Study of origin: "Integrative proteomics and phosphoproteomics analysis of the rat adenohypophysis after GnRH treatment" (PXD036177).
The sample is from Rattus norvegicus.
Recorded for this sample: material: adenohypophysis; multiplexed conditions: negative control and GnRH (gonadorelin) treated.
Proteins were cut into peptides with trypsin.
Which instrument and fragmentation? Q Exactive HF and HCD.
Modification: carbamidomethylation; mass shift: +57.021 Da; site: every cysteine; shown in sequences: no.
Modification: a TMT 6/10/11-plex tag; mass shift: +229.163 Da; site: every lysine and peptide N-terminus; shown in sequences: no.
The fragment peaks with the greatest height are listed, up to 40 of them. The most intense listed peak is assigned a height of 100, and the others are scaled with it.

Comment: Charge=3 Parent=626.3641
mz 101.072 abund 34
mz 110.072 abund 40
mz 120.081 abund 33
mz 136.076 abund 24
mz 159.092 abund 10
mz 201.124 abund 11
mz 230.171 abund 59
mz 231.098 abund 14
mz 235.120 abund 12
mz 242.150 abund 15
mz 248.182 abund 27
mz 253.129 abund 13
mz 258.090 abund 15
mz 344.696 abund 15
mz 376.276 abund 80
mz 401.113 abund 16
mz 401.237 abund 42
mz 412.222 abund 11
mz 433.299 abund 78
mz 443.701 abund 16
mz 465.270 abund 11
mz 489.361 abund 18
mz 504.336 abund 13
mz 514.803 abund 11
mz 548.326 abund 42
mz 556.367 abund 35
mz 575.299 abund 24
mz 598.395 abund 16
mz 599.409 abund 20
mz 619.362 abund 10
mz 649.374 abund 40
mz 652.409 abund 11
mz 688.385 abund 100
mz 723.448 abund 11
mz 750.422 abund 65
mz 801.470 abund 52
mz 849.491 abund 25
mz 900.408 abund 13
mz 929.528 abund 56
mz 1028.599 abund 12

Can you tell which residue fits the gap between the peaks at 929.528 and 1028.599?
That is a gap of 99.071, so it matches valine (V) (residue mass 99.068).

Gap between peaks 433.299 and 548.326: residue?
The match is aspartate (D): gap 115.027, residue mass 115.027.

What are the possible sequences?
NSGSLIQVVTTDGK
Reliability: almost certain
Next best: none found

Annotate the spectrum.
376.276  y1
433.299  y2
548.326  y3
649.374  y4
750.422  y5
849.491  y6
575.299  b4
688.385  b5
801.470  b6
929.528  b7
1028.599  b8
201.124  int SL
242.150  int IQ
101.072  Imm-Q
230.171  intact tag

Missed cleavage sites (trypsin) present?
Missed cleavages: none.

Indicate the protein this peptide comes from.
Dihydropteridine reductase (Qdpr, P11348), residues 220 to 233.